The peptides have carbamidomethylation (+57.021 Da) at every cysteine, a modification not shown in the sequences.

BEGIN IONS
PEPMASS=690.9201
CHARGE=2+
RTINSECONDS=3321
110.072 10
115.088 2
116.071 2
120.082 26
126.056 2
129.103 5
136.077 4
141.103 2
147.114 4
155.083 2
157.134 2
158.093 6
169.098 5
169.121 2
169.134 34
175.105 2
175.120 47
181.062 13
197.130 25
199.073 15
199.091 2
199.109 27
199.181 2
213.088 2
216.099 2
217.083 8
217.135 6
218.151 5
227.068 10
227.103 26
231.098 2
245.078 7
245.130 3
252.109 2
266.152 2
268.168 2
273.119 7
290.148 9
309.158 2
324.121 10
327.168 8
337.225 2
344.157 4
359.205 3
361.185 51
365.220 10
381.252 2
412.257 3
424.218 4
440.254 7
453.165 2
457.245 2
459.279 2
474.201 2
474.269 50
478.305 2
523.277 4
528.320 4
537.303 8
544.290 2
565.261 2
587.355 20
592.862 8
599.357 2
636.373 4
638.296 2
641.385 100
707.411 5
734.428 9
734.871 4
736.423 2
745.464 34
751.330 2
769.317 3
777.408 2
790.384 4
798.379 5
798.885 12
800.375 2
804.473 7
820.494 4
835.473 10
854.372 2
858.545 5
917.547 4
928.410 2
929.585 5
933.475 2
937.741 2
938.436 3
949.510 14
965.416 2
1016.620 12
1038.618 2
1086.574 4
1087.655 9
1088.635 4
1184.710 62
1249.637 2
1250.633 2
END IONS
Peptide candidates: {"VPPASAIPAVIFAK": "high"}
Modifications: none | Formula: C67H109N15O16 | Mass error: +5.8 ppm | Intensity explained: 44% | Cleavages seen: 12 of 13 | Protein: Secernin-2 (SCRN2, Q96FV2) | Protein positions: 18-31 | Organism: Homo sapiens
Interpreted peaks: 120.08 = imm. F, 129.10 = y1-H2O, 147.11 = y1, 169.13 = a2, 197.13 = b2, 218.15 = y2, 266.15 = PPA internal, 268.17 = PAV internal, 327.17 = PASA internal, 337.23 = a4, 365.22 = b4, 381.25 = IPAV internal, 424.22 = PPASA internal, 440.25 = PASAI internal, 478.31 = y4, 528.32 = PAVIF internal, 537.30 = PPASAI internal, 592.86 = y12++, 599.36 = PAVIFA internal, 636.37 = b7, 641.39 = y13++, 745.46 = y7, 804.47 = b9, 858.55 = y8, 929.59 = y9, 1016.62 = b11, 1087.66 = y11, 1184.71 = y12

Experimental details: The sample derives from Homo sapiens. Tandem mass spectra were obtained by HCD.